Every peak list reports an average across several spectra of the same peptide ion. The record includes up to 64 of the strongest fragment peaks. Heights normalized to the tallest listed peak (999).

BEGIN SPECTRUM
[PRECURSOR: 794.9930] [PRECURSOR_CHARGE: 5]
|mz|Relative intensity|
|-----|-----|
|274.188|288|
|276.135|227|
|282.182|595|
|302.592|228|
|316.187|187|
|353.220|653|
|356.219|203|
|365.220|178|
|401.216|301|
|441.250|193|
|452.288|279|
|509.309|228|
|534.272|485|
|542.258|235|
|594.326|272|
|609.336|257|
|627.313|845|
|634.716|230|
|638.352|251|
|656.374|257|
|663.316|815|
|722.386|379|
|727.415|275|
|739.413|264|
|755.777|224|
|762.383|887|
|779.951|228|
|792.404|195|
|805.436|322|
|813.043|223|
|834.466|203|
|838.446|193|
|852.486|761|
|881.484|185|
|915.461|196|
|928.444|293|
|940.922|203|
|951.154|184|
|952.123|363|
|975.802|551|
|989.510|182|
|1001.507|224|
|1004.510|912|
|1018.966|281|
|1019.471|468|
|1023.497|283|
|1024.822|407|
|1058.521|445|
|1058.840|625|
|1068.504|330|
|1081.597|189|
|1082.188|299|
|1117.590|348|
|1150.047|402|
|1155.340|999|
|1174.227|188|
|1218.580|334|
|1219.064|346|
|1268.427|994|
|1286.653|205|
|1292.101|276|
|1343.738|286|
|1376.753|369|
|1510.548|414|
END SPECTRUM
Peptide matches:
1. PLAAVGFAATFAASIFHYVGVGPNRADEEENNLHEEK: very high, 99%
Mods: none; Elemental formula: C178H264N48O56; Intensity explained: 32%; Bond coverage: 17 of 36; From protein: Formate dehydrogenase-O iron-sulfur subunit (fdoH, P0AAJ5); Protein positions: 259-295
Fragment ions: {"276.135": "internal GFA", "282.182": "b3", "353.220": "b4", "452.288": "b5", "509.309": "b6", "542.258": "y4", "656.374": "b7", "727.415": "b8", "881.484": "b10-H2O", "928.444": "y24+++", "940.922": "y16++", "952.123": "y25+++", "975.802": "y26+++", "1018.966": "y18++", "1019.471": "y18++ isotope", "1024.822": "y27+++", "1068.504": "y19++", "1082.188": "y29+++", "1150.047": "y20++", "1218.580": "y21++", "1219.064": "y21++ isotope", "1292.101": "y22++"}

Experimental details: The sample was prepared from Escherichia coli. Fragmentation by HCD.